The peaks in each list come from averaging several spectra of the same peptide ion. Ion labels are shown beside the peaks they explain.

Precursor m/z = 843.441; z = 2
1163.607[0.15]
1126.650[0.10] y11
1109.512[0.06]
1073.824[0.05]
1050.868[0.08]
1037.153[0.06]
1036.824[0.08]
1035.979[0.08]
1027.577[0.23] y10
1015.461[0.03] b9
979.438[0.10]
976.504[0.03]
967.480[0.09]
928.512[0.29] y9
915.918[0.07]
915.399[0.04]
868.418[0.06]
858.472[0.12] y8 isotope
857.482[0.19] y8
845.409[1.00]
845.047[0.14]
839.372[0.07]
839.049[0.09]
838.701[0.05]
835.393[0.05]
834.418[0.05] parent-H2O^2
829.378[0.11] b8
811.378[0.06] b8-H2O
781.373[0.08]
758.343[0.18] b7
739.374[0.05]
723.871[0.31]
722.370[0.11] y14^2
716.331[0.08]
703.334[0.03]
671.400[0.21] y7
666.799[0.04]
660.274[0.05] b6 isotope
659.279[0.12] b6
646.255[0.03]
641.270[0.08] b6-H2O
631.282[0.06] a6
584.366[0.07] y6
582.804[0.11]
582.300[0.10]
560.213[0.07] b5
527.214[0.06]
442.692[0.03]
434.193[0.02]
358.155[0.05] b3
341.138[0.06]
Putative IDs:
#1 LEDN(deam)SVVAWSPAVVAK (99%)
Modifications: deamidation on N4; Chemical formula: C76H120N18O25; Share of listed intensity explained: 39%; Cleavages seen: 8 of 15

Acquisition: The biological material was derived from Zea mays. Ions fragmented via CID.